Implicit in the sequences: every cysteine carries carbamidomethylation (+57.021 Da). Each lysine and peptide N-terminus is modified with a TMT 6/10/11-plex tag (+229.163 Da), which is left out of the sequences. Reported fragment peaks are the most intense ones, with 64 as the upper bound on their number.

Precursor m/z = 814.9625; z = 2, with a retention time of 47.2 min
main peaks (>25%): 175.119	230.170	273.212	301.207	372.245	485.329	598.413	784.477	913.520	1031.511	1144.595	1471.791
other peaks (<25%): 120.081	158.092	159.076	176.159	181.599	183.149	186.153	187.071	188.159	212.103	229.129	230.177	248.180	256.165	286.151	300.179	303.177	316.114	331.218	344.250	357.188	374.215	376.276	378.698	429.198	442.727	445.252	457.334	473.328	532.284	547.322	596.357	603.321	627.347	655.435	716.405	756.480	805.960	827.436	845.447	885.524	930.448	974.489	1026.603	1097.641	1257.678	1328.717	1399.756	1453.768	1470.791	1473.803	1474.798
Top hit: AALLGEELASAAGAR
ID confidence: very strong
Molecular formula: C67[13C]4H122N19[15N]O23 | Calculated monoisotopic mass: 1627.9096 Da | Cleavages seen: 13 of 14 | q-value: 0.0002 | From protein: Calcium-binding and coiled-coil domain-containing protein 1 (Calcoco1, Q66HR5) | Position in protein: 359-373 | Organism: Rattus norvegicus | Neutral mass: 1627.910 Da | Residues the ladder does not order: G13-A14
Identified fragments: 230.170 [cleaved tag]; 372.245 [b2]; 485.329 [b3]; 301.207 [b1]; 913.520 [b7]; 1031.511 [y11]; 175.119 [y1]; 784.477 [b6]; 598.413 [b4]; 273.212 [a1]; 1144.595 [y12]; 1328.717 [y14]; 344.250 [a2]; 1257.678 [y13]; 716.405 [y8]; 457.334 [a3]; 655.435 [b5]; 845.447 [y9]; 158.092 [y1-NH3]; 1026.603 [b8]; 286.151 [y3-NH3]; 316.114 [internal-GEE]; 603.321 [y7]; 429.198 [internal-LGEE]; 187.071 [internal-GE]; 974.489 [y10]; 303.177 [y3]; 445.252 [y5]; 1097.641 [b9]; 374.215 [y4]; 885.524 [a7]; 532.284 [y6]; 159.076 [internal-AS]; 805.960 [precursor-H2O^2]; 357.188 [y4-NH3]; 756.480 [a6]; 229.129 [y2-NH3]; 827.436 [y9-H2O]

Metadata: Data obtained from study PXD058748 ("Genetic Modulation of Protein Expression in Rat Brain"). Sample species: Rattus norvegicus. Conditions of this sample: material: whole brain. Cleavage enzyme: trypsin. Instrument and fragmentation method: Orbitrap Fusion, HCD.